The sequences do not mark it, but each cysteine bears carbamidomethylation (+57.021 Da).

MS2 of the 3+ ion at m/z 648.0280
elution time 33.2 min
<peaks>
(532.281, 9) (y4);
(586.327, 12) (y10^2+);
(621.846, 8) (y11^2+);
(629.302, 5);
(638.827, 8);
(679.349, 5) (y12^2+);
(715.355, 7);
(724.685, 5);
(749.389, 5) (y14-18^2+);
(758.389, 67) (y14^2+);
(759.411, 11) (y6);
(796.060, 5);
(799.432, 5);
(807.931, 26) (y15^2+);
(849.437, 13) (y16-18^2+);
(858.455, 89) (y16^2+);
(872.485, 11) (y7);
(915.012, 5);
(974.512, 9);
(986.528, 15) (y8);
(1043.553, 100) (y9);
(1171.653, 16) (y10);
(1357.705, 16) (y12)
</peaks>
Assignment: IITVGTDAKGNINIEEVR, 99%
PTMs: none
Monoisotopic mass: 1941.0531 Da
Explained intensity: 89%
Bond coverage: 11 of 17
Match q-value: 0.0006
Residues the ladder does not order: G5-T6, N13-I14, E15-R18

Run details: The sample was sourced from Arabidopsis thaliana. Experimental condition: strain: Col-0; time: 2.5 weeks growth; medium: soil, 16 hour photoperiod. For digestion, trypsin was used. Analysis was carried out on Q Exactive.